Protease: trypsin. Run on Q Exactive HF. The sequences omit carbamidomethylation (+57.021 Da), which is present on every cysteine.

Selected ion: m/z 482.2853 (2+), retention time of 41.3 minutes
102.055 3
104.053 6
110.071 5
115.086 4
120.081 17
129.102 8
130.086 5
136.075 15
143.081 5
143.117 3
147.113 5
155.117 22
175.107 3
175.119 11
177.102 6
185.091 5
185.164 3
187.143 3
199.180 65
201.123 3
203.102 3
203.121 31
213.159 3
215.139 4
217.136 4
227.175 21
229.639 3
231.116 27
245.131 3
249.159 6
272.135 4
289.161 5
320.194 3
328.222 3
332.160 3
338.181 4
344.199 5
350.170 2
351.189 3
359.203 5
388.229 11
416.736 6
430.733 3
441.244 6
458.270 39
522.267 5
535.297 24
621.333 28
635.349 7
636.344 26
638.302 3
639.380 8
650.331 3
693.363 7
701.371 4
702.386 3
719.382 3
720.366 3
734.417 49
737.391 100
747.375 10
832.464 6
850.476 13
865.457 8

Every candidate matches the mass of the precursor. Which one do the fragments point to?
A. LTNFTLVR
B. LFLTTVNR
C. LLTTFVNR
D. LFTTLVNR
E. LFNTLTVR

Option C, LLTTFVNR. The counts of b and y ions that match are 3 for A, 4 for B, 9 for C, 4 for D and 2 for E.

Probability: 99%
What each peak is: 120.081: imm F | 175.107: int(TT-CO) | 175.119: y1 | 185.091: int(TT-H2O) | 187.143: int(LT-CO) | 199.180: a2 | 203.102: int(TT) | 215.139: int(LT) | 227.175: b2 | 272.135: y2-NH3 | 289.161: y2 | 328.222: b3 | 332.160: int(TTF-H2O) | 350.170: int(TTF) | 388.229: y3 | 416.736: y7-H2O^2+ | 535.297: y4 | 636.344: y5 | 719.382: y6-H2O | 720.366: y6-NH3 | 737.391: y6 | 832.464: y7-H2O | 850.476: y7